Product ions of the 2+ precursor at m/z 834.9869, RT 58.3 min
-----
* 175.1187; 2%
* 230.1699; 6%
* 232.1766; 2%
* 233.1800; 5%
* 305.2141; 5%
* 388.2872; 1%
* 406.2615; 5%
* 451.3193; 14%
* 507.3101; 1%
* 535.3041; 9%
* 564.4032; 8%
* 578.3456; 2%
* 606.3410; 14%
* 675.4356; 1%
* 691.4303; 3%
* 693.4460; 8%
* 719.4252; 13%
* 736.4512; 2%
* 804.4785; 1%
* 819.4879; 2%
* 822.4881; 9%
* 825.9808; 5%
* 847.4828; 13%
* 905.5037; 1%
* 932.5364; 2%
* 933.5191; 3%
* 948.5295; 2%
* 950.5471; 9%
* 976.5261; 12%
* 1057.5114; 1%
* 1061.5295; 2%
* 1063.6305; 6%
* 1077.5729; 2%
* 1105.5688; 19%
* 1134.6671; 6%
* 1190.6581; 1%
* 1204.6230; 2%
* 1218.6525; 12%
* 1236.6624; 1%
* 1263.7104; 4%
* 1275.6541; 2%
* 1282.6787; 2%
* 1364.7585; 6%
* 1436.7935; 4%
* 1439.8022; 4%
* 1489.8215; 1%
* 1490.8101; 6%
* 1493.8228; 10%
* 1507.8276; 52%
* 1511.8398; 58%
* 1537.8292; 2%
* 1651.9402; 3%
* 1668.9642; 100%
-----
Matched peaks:
y1	451.3193
y2	564.4032
y3	693.4460
y4	822.4881
y5	950.5471
y6	1063.6305
y7	1134.6671
y8	1263.7104
b1	406.2615
b2	535.3041
b3	606.3410
b4	719.4252
b5	847.4828
b6	976.5261
b7	1105.5688
b8	1218.6525
y3-H2O	675.4356
y4-H2O	804.4785
y5-H2O	932.5364
y5-NH3	933.5191
a2	507.3101
a3	578.3456
a4	691.4303
a5	819.4879
a6	948.5295
a7	1077.5729
a8	1190.6581
parent-H2O^2	825.9808
parent	1668.9642
tag ion	305.2141
ID: [TMTpro]-TEALQEELK[TMTpro]
Conf.: high, 99%
PTMs: a TMTpro tag on the N-terminus and a TMTpro tag on K9
Formula: C61[13C]14H127N13[15N]4O24
Mass error: +0.1 ppm
Share of listed intensity explained: 62%
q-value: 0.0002
Protein: MTCL family member 3 (Mtcl3, A0ABK0L8H3)
Position in protein: 695-703
Precursor neutral mass: 1667.959 Da

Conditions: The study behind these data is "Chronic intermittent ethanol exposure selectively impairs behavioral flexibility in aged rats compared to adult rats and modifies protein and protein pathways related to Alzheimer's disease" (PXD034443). Organism of origin: Rattus norvegicus. Conditions of this sample: material: hippocampus; time: aged (70 weeks old at start); tmt mix: ethanol gavage and water gavage rats; fraction: 17. Protease: trypsin. Source instrument: Q Exactive HF.